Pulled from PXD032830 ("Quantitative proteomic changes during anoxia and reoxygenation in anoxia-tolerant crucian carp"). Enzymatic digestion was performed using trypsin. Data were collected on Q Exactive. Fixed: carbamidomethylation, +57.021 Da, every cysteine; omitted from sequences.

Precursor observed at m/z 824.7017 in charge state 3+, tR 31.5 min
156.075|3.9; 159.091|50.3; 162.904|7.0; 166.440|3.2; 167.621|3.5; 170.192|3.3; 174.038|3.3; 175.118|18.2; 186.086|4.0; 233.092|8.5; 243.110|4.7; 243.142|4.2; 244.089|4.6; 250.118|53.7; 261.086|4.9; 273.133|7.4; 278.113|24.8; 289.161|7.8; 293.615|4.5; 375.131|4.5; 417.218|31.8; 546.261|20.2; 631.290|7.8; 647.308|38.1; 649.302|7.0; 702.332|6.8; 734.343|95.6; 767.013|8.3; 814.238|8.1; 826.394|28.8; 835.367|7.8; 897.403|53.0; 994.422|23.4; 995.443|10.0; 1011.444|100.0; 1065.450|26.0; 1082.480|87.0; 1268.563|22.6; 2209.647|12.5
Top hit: NYNKQANEQNWANYSTEQNR
How sure: very strong
PTMs: none
Elemental formula: C103H150N34O38
Calculated monoisotopic mass: 2471.0850 Da
Intensity explained: 82%
Backbone bonds with an ion: 11 of 19
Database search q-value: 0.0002
Observed mass: 2471.083 Da
What each peak is:
y8: 1011.444
y6: 734.343
y9: 1082.480
a2: 250.118
y7: 897.403
W immonium: 159.091
y5: 647.308
y3: 417.218
y9-NH3: 1065.450
b2: 278.113
y8-NH3: 994.422
y10: 1268.563
y4: 546.261
y1: 175.118
y2: 289.161
b2-NH3: 261.086
internal QN: 243.110
b3-NH3: 375.131
internal AN: 186.086